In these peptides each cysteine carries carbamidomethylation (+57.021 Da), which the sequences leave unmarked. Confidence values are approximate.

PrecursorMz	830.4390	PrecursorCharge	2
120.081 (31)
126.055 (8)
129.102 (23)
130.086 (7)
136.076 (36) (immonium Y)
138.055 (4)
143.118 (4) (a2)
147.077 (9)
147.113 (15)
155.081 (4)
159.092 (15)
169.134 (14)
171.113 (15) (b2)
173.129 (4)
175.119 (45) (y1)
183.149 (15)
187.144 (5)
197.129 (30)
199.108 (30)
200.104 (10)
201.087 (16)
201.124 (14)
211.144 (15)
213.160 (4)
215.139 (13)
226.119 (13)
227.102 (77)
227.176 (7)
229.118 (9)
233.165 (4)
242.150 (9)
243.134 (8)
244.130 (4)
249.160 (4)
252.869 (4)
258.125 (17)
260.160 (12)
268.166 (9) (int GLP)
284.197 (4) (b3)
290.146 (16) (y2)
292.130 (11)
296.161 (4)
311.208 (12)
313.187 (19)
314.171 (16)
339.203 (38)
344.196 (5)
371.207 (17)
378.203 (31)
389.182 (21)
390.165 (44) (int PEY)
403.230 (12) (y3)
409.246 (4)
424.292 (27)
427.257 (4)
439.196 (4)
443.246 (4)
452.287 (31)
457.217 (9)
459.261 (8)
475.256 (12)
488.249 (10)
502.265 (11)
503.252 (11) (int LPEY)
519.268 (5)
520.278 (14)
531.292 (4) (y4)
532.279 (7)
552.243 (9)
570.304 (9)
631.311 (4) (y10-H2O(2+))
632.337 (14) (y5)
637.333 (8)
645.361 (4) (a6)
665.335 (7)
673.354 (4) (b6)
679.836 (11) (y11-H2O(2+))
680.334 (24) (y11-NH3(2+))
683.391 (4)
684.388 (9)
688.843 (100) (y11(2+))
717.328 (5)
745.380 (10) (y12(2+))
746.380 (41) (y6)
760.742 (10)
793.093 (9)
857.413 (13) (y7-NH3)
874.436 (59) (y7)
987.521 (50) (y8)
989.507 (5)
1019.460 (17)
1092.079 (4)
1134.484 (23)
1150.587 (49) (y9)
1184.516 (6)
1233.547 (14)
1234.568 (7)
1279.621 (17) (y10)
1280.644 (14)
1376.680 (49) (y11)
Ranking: {"LGLPEYLQNTQLDR": "99%"}
Modifications: none | Formula: C73H118N20O24 | Calculated monoisotopic mass: 1658.8628 Da | Intensity explained: 41% | Order taken from the database: L1-G2

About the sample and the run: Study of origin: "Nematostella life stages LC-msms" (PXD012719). The sample is from Nematostella vectensis. Digested with trypsin. Instrument: Q Exactive; fragmentation: HCD.